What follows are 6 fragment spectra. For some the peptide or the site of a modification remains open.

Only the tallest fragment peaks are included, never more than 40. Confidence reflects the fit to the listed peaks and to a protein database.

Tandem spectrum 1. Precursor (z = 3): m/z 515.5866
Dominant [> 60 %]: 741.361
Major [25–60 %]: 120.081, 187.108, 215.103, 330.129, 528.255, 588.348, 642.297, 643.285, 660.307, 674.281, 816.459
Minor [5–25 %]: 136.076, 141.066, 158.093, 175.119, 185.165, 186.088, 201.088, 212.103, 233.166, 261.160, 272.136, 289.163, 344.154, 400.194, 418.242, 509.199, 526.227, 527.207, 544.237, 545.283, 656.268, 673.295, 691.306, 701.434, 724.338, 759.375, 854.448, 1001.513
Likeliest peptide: no peptide assigned

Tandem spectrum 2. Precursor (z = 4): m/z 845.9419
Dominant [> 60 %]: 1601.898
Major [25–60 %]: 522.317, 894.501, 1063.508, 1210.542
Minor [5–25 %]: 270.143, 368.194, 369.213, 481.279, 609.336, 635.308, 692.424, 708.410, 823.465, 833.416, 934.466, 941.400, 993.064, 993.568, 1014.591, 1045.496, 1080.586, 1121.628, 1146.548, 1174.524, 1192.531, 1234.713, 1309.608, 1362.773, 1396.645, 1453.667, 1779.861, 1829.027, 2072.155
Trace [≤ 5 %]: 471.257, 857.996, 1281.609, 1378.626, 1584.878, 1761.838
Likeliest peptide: [Formyl]-LQVEHPTTEM[Oxidation]VSGVNLPAAQLQVAMGIPLHR
Posterior probability: 0.85
Lower-ranked matches: none close
Calculated monoisotopic mass: 3379.7381 Da
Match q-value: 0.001
Order not shown by the fragments: L1-Q2, E4-T7, P17-A19, G26-I27, P28-R31
Fragment matches: 270.143 b2 | 368.194 PAAQ internal | 369.213 b3 | 481.279 PAAQL internal | 522.317 y4 | 609.336 PAAQLQ internal | 692.424 y6 | 823.465 y7 | 833.416 b7 | 857.996 y16^2+ | 894.501 y8 | 934.466 b8 | 993.064 y19^2+ | 993.568 y9 | 1045.496 b9-H2O | 1063.508 b9 | 1121.628 y10 | 1146.548 b10-CH4SO | 1192.531 b10-H2O | 1210.542 b10 | 1234.713 y11 | 1309.608 b11 | 1362.773 y12 | 1378.626 b12-H2O | 1396.645 b12 | 1453.667 b13 | 1584.878 y15-NH3 | 1601.898 y15 | 1761.838 b16-H2O | 1779.861 b16 | 1829.027 y17 | 2072.155 y20

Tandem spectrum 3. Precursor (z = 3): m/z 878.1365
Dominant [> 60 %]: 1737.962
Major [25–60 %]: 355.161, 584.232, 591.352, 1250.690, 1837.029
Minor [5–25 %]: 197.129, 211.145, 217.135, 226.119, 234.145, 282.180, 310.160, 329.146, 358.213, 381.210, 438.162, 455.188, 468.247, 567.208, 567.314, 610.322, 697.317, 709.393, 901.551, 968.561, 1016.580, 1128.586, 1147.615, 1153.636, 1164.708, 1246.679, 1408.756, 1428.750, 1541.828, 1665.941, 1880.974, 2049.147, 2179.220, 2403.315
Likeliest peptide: [Formyl]-SNPQELVVPVIGGHSGETIVPLFSK
Posterior probability: 0.65
Lower-ranked matches: S[Formyl]NPQELVVPVIGGHSGETIVPLFSK (confidence 0.20)
Fragment matches, taking the likeliest candidate: 197.129 VP internal | 211.145 PL internal | 226.119 PQ internal | 234.145 y2 | 355.161 PQE internal | 358.213 PLF internal | 381.210 y3 | 438.162 b4-NH3 | 455.188 b4 | 468.247 PQEL internal | 567.208 b5-NH3 | 567.314 PQELV internal | 584.232 b5 | 591.352 y5 | 697.317 b6 | 968.561 y19^2+ | 1016.580 y9-NH3 | 1153.636 y22^2+ | 1250.690 y24-NH3^2+ | 1428.750 y14 | 1541.828 y15 | 1737.962 y17 | 1837.029 y18 | 2049.147 y20 | 2403.315 y23

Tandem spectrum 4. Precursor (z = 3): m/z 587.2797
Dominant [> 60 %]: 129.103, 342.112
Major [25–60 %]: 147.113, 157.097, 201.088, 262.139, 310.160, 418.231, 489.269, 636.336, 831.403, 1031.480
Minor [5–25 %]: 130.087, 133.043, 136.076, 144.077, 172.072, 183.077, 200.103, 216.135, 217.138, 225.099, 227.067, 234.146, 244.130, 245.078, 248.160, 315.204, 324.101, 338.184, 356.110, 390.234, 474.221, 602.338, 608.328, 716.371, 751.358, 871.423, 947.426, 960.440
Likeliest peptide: NGVSHLTANDDFAGVS[Formyl]K
Posterior probability: 0.35
Lower-ranked matches: none close
Fragment matches: 129.103 y1-H2O | 130.087 y1-NH3 | 144.077 a2 | 147.113 y1 | 172.072 b2 | 244.130 y2-H2O | 262.139 y2 | 310.160 y6-NH3^2+ | 338.184 SHL internal | 418.231 y4 | 489.269 y5 | 636.336 y6 | 751.358 y7

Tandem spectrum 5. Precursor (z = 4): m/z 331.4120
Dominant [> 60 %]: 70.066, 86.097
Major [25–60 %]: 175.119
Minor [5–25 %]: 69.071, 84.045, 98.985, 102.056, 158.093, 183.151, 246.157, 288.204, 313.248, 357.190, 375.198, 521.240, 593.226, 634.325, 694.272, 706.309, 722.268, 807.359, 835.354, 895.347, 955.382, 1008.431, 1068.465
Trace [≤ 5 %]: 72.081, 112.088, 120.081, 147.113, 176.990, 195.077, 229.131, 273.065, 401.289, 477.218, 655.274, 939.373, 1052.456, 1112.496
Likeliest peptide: LPLTQDEIEAR with a calcium ion in place of two protons (+37.947 Da); the site is not settled
Posterior probability: 0.90
Lower-ranked matches: none close
Fragment matches: 70.066 imm. P | 84.045 imm. E-H2O | 86.097 imm. L/I | 102.056 imm. E | 112.088 imm. R-NH3 | 158.093 y1-NH3 | 175.119 y1 | 183.151 a2 | 229.131 y2-NH3 | 246.157 y2 | 357.190 y3-H2O | 375.198 y3 | 655.274 y5 | 722.268 PLTQDE[Cation:Ca] internal | 807.359 a7 | 835.354 b7 | 1112.496 y9

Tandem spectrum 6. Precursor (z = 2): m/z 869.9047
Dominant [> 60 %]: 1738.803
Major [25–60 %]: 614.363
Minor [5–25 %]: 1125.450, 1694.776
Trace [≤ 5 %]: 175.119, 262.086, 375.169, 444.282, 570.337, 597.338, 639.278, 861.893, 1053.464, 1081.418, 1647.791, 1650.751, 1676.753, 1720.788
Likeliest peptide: TC[Carbamidomethyl]LLEQENDPTQLR, carrying a sodium ion in place of a proton (+21.982 Da) at an undetermined site
Posterior probability: 0.40
Lower-ranked matches: none close
Fragment matches: 175.119 y1 | 262.086 b2 | 375.169 b3 | 597.338 y5-NH3 | 614.363 y5 | 639.278 b5 | 1125.450 b9 | 1738.803 prec

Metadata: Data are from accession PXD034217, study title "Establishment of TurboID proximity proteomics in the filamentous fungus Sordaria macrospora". The origin of the sample is Sordaria macrospora. Sample conditions: material: mycelium; medium: Sordaria Westergaard's medium with 50 nM biotin and 40 mg/L arginine; time: 4 days growth; treatment: biotin boost 10 µM, 30 min; extract: biotin affinity purification (Strep-Tactin). Enzymatic digestion was performed using trypsin. Analysis was carried out on Q Exactive HF. Peaks come from MaxQuant's processed lists, in which most multiply charged fragments are given as 1+.